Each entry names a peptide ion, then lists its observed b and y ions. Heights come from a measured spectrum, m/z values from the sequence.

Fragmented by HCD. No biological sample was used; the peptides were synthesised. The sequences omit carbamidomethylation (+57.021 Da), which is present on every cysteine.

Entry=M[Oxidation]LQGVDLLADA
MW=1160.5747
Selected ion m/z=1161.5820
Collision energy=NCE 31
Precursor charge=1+
m/z=205.082; ab=0.040; assignment=y2
m/z=261.127; ab=0.540; assignment=b2
m/z=276.119; ab=0.020; assignment=y3
m/z=389.185; ab=1.000; assignment=b3
m/z=446.207; ab=0.490; assignment=b4
m/z=545.275; ab=0.430; assignment=b5
m/z=617.314; ab=0.080; assignment=y6
m/z=660.302; ab=0.600; assignment=b6
m/z=773.386; ab=0.350; assignment=b7
m/z=886.470; ab=0.110; assignment=b8
m/z=957.507; ab=0.030; assignment=b9

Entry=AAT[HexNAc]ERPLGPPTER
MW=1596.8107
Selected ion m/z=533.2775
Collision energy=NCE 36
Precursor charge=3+
m/z=143.081; ab=0.120; assignment=b2
m/z=175.119; ab=0.680; assignment=y1
m/z=300.161; ab=0.020; assignment=y5²⁺
m/z=304.162; ab=0.050; assignment=y2
m/z=433.740; ab=0.080; assignment=y8²⁺
m/z=502.262; ab=0.140; assignment=y4
m/z=511.791; ab=0.420; assignment=y9²⁺
m/z=576.312; ab=0.090; assignment=y10²⁺
m/z=599.315; ab=0.230; assignment=y5
m/z=656.336; ab=0.310; assignment=y6
m/z=728.376; ab=0.020; assignment=y11²⁺
m/z=769.420; ab=0.080; assignment=y7
m/z=866.473; ab=1.000; assignment=y8
m/z=1193.616; ab=0.070; assignment=b10

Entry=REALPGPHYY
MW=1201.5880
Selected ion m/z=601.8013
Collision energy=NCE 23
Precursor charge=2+
m/z=182.081; ab=0.020; assignment=y1
m/z=345.145; ab=0.110; assignment=y2
m/z=361.203; ab=0.020; assignment=b7²⁺
m/z=429.733; ab=0.990; assignment=b8²⁺
m/z=470.272; ab=0.280; assignment=b4
m/z=482.203; ab=0.030; assignment=y3
m/z=511.264; ab=1.000; assignment=b9²⁺
m/z=567.325; ab=0.020; assignment=b5
m/z=579.256; ab=0.040; assignment=y4
m/z=624.346; ab=0.180; assignment=b6
m/z=636.278; ab=0.020; assignment=y5
m/z=721.399; ab=0.050; assignment=b7
m/z=733.330; ab=0.230; assignment=y6
m/z=846.414; ab=0.020; assignment=y7
m/z=858.458; ab=0.170; assignment=b8

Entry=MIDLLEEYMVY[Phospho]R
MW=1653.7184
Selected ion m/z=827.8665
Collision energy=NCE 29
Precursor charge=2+
m/z=175.119; ab=0.170; assignment=y1
m/z=245.132; ab=0.240; assignment=b2
m/z=360.159; ab=0.900; assignment=b3
m/z=418.149; ab=0.200; assignment=y2
m/z=473.243; ab=0.290; assignment=b4
m/z=648.258; ab=0.220; assignment=y4
m/z=811.321; ab=0.660; assignment=y5
m/z=940.363; ab=0.510; assignment=y6
m/z=1069.406; ab=1.000; assignment=y7
m/z=1182.490; ab=1.000; assignment=y8
m/z=1295.574; ab=0.240; assignment=y9
m/z=1410.601; ab=0.700; assignment=y10

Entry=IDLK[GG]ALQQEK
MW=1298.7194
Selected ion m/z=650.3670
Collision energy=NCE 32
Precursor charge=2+
m/z=147.113; ab=0.160; assignment=y1
m/z=229.118; ab=0.230; assignment=b2
m/z=276.155; ab=0.090; assignment=y2
m/z=342.202; ab=0.040; assignment=b3
m/z=404.214; ab=0.140; assignment=y3
m/z=479.769; ab=0.140; assignment=y7²⁺
m/z=532.273; ab=0.200; assignment=y4
m/z=536.311; ab=0.300; assignment=y8²⁺
m/z=584.340; ab=0.080; assignment=b4
m/z=593.825; ab=0.120; assignment=y9²⁺
m/z=645.357; ab=0.380; assignment=y5
m/z=655.377; ab=0.100; assignment=b5
m/z=716.394; ab=1.000; assignment=y6
m/z=768.461; ab=0.040; assignment=b6
m/z=896.520; ab=0.020; assignment=b7
m/z=958.532; ab=0.410; assignment=y7
m/z=1071.616; ab=0.170; assignment=y8
m/z=1186.643; ab=0.150; assignment=y9

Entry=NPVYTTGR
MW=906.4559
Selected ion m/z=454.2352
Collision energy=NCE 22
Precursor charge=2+
m/z=175.119; ab=0.020; assignment=y1
m/z=212.103; ab=0.220; assignment=b2
m/z=232.140; ab=0.040; assignment=y2
m/z=311.171; ab=0.400; assignment=b3
m/z=333.188; ab=0.140; assignment=y3
m/z=348.687; ab=0.060; assignment=y6²⁺
m/z=397.214; ab=0.760; assignment=y7²⁺
m/z=434.236; ab=0.440; assignment=y4
m/z=474.235; ab=0.060; assignment=b4
m/z=597.299; ab=1.000; assignment=y5
m/z=696.367; ab=0.300; assignment=y6
m/z=793.420; ab=0.020; assignment=y7

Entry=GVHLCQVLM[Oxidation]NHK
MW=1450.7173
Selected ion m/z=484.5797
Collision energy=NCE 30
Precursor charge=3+
m/z=147.113; ab=0.170; assignment=y1
m/z=157.097; ab=0.070; assignment=b2
m/z=273.129; ab=0.020; assignment=y4²⁺
m/z=284.139; ab=0.080; assignment=b5²⁺
m/z=284.172; ab=0.160; assignment=y2
m/z=294.156; ab=0.460; assignment=b3
m/z=329.671; ab=0.150; assignment=y5²⁺
m/z=348.168; ab=0.190; assignment=b6²⁺
m/z=397.703; ab=0.030; assignment=b7²⁺
m/z=398.215; ab=0.270; assignment=y3
m/z=407.240; ab=0.200; assignment=b4
m/z=523.250; ab=0.090; assignment=y8²⁺
m/z=545.250; ab=0.570; assignment=y4
m/z=567.271; ab=0.320; assignment=b5
m/z=579.792; ab=0.090; assignment=y9²⁺
m/z=648.321; ab=0.210; assignment=y10²⁺
m/z=658.334; ab=1.000; assignment=y5
m/z=695.329; ab=0.680; assignment=b6
m/z=757.403; ab=0.200; assignment=y6
m/z=794.398; ab=0.290; assignment=b7
m/z=885.461; ab=0.020; assignment=y7
m/z=907.482; ab=0.020; assignment=b8
m/z=1045.492; ab=0.030; assignment=y8

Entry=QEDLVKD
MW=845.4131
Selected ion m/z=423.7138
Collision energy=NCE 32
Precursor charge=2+
m/z=134.045; ab=0.110; assignment=y1
m/z=258.108; ab=0.050; assignment=b2
m/z=262.140; ab=1.000; assignment=y2
m/z=357.195; ab=0.080; assignment=b6²⁺
m/z=361.208; ab=0.330; assignment=y3
m/z=373.135; ab=0.060; assignment=b3
m/z=474.292; ab=0.100; assignment=y4
m/z=486.219; ab=0.040; assignment=b4
m/z=589.319; ab=0.160; assignment=y5
m/z=718.362; ab=0.040; assignment=y6

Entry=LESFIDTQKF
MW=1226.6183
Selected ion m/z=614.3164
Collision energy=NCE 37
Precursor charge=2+
m/z=166.086; ab=0.220; assignment=y1
m/z=243.134; ab=1.000; assignment=b2
m/z=294.181; ab=0.790; assignment=y2
m/z=330.166; ab=0.360; assignment=b3
m/z=422.240; ab=0.090; assignment=y3
m/z=477.234; ab=0.100; assignment=b4
m/z=523.287; ab=0.240; assignment=y4
m/z=638.314; ab=0.300; assignment=y5
m/z=751.398; ab=0.210; assignment=y6
m/z=898.467; ab=0.070; assignment=y7
m/z=985.499; ab=0.210; assignment=y8
m/z=1114.542; ab=0.050; assignment=y9

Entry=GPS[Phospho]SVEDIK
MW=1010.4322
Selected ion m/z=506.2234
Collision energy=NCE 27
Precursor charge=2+
m/z=147.113; ab=0.410; assignment=y1
m/z=155.081; ab=0.370; assignment=b2
m/z=260.197; ab=1.000; assignment=y2
m/z=322.080; ab=0.210; assignment=b3
m/z=375.224; ab=0.160; assignment=y3
m/z=409.112; ab=0.030; assignment=b4
m/z=477.713; ab=0.230; assignment=y8²⁺
m/z=504.266; ab=0.310; assignment=y4
m/z=508.180; ab=0.040; assignment=b5
m/z=603.335; ab=0.280; assignment=y5
m/z=690.367; ab=0.460; assignment=y6
m/z=752.250; ab=0.170; assignment=b7
m/z=857.365; ab=0.220; assignment=y7

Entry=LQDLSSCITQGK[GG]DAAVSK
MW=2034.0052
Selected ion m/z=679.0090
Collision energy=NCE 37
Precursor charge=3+
m/z=147.113; ab=0.590; assignment=y1
m/z=234.145; ab=1.000; assignment=y2
m/z=242.150; ab=0.610; assignment=b2
m/z=333.213; ab=0.340; assignment=y3
m/z=357.177; ab=0.770; assignment=b3
m/z=404.250; ab=0.250; assignment=y4
m/z=470.261; ab=0.060; assignment=b4
m/z=475.287; ab=0.370; assignment=y5
m/z=590.314; ab=0.350; assignment=y6
m/z=832.452; ab=0.210; assignment=y7
m/z=889.474; ab=0.740; assignment=y8
m/z=1017.532; ab=0.240; assignment=y9
m/z=1118.580; ab=0.690; assignment=y10
m/z=1231.664; ab=0.150; assignment=y11